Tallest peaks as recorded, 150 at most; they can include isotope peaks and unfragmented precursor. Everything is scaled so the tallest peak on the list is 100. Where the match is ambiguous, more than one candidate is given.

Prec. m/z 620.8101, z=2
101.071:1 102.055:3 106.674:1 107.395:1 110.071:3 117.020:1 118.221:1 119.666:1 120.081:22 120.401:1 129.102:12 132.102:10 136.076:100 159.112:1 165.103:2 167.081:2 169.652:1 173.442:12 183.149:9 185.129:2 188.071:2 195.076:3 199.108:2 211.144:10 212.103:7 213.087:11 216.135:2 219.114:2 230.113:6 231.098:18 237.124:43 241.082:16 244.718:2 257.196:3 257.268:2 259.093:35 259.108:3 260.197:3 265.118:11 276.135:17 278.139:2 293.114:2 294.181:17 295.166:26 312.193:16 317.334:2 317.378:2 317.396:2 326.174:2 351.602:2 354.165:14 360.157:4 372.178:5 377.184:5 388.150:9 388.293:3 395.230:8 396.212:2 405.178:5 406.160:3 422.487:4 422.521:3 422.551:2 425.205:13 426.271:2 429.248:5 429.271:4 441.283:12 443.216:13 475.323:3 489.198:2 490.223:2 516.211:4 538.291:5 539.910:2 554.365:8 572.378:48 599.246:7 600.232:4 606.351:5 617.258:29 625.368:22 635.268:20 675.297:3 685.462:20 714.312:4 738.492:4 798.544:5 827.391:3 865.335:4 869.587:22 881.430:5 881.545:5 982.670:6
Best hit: EEFQTPITYL
Chance of being right: 0.99
Modified residues: none
Monoisotopic mass: 1239.6023 Da
Matched intensity: 43%
Cleavages seen: 6 of 9
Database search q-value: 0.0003
Order not shown by the fragments: Q4-T5, P6-I7
Peak assignments:
* 101.071 = immonium Q
* 102.055 = a1
* 120.081 = immonium F
* 132.102 = y1
* 136.076 = immonium Y
* 231.098 = a2
* 241.082 = b2-H2O
* 259.093 = b2
* 294.181 = int TPI-H2O
* 295.166 = y2
* 312.193 = int TPI
* 377.184 = int FQT
* 388.150 = b3-H2O
* 396.212 = y3
* 405.178 = int EFQ
* 406.160 = b3
* 516.211 = b4-H2O
* 606.351 = y5
* 617.258 = b5-H2O
* 635.268 = b5
* 714.312 = b6-H2O
* 827.391 = b7-H2O
Probable second peptide in the scan: EEIAIIPSKKL, charge 2, m/z 620.88; its peaks: y2 260.197, b3 372.178, y3 388.293, b4 443.216, y4 475.323, y5 572.378, y6 685.462, y7 798.544, y8 869.587, y9 982.670

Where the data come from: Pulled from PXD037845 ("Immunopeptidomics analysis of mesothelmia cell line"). Organism of origin: Homo sapiens. Cryomilled cells lysed in IGEPAL buffer; HLA-I complexes captured with W6/32 antibody, eluted with 10% acetic acid, RP-HPLC fractionated into 48 fractions concatenated to 10; nanoLC C18 Orbitrap Fusion DDA, HCD, no enzyme. Sample preparation did not include digestion with a protease. Instrument: Orbitrap Fusion.